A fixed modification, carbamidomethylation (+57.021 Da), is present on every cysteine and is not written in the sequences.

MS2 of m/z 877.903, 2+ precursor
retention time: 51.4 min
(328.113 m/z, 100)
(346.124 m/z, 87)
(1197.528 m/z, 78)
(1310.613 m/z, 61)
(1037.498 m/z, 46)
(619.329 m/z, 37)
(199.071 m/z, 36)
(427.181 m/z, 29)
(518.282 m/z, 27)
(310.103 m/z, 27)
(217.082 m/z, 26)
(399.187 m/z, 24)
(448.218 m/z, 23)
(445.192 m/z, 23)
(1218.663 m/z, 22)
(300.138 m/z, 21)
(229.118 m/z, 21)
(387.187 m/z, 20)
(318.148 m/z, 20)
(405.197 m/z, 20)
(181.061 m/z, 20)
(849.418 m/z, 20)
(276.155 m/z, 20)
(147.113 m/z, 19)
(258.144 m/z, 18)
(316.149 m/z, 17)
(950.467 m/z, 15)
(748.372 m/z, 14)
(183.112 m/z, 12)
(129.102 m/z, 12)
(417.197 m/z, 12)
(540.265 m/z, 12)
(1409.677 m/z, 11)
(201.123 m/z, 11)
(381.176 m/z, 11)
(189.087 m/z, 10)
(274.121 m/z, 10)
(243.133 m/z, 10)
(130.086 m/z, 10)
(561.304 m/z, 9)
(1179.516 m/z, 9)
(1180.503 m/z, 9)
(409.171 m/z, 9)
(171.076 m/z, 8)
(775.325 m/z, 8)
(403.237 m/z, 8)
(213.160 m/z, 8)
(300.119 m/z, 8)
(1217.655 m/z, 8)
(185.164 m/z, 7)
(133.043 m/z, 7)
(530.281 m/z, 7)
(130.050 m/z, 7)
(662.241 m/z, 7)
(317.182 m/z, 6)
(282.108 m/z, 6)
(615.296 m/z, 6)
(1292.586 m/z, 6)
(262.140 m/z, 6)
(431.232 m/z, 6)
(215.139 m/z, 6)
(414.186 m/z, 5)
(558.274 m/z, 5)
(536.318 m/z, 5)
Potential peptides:
  ESEVLCSTTETLEEK [high]
Modified residues: only the fixed ones
Chemical formula: C71H119N17O32S
Calculated monoisotopic mass: 1753.7928 Da
Explained intensity: 75%
Backbone bonds with an ion: 13 of 14
Protein match: Tudor domain-containing protein 6 (TDRD6, O60522)
Location: 1169-1183
Neutral mass: 1753.791 Da
Marked peaks: 129.10 is y1-H2O | 130.09 is y1-NH3 | 133.04 is imm C(cam) | 147.11 is y1 | 185.16 is int(VL-CO) | 189.09 is a2 | 199.07 is b2-H2O | 201.12 is int(EV-CO) | 213.16 is int(VL) | 215.14 is int(TL) | 217.08 is b2 | 229.12 is int(EV) | 243.13 is int(LE) | 258.14 is y2-H2O | 274.12 is int(LC) | 276.16 is y2 | 316.15 is int(SEV) | 328.11 is b3-H2O | 346.12 is b3 | 387.19 is y3-H2O | 405.20 is y3 | 417.20 is a4 | 427.18 is b4-H2O | 445.19 is b4 | 518.28 is y4 | 530.28 is a5 | 540.27 is b5-H2O | 558.27 is b5 | 619.33 is y5 | 748.37 is y6 | 849.42 is y7 | 950.47 is y8 | 1037.50 is y9 | 1179.52 is y10-H2O | 1180.50 is y10-NH3 | 1197.53 is y10 | 1310.61 is y11 | 1409.68 is y12

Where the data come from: The biological material was derived from Homo sapiens. The sample: clinical group: histologically normal; time: adult; material: testis; extract: basic reversed-phase peptide fractionation; method: basic reversed-phase fractionation, LTQ Orbitrap Elite; fraction: 13. Peptides were generated by digestion with trypsin. Peptide fragmentation: HCD.